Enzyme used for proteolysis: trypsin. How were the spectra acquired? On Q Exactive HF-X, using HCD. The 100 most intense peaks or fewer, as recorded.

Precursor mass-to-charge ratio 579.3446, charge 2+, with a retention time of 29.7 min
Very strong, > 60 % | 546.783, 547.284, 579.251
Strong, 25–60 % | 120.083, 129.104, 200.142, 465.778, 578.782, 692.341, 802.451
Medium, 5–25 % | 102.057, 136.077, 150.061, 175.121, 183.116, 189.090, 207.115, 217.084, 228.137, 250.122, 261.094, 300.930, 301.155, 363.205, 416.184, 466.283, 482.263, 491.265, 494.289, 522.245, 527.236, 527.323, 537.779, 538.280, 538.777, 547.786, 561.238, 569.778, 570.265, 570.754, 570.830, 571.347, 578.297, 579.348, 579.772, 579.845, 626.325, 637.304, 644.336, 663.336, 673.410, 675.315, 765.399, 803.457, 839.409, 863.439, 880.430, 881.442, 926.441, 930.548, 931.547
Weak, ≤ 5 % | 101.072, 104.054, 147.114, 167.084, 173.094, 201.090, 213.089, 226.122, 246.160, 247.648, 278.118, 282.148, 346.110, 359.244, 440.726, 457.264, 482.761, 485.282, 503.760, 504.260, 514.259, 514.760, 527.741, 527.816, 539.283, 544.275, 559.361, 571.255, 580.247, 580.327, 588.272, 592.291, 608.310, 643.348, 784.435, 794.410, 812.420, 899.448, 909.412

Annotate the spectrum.
175.12,y1
246.16,y2
359.24,y3
559.36,y5
673.41,y6
802.45,y7
930.55,y8
465.78,y8++
228.14,b2
485.28,b4
784.44,y7-H2O
457.26,y8-NH3++
200.14,a2
570.83,prec-NH3++
102.06,imm(E)
466.28,y8++ isotope
803.46,y7 isotope
931.55,y8 isotope

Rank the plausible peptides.
NLKENTVIAR (confidence 0.99)
Further peaks fit a co-eluting peptide: EAVKESPASFNSQTSR/3 at m/z 579.96, with b2 201.09, y3 363.21, y4 491.27, y5 578.30, b6 644.34, y6 692.34, b8 812.42, y7 839.41, y8 926.44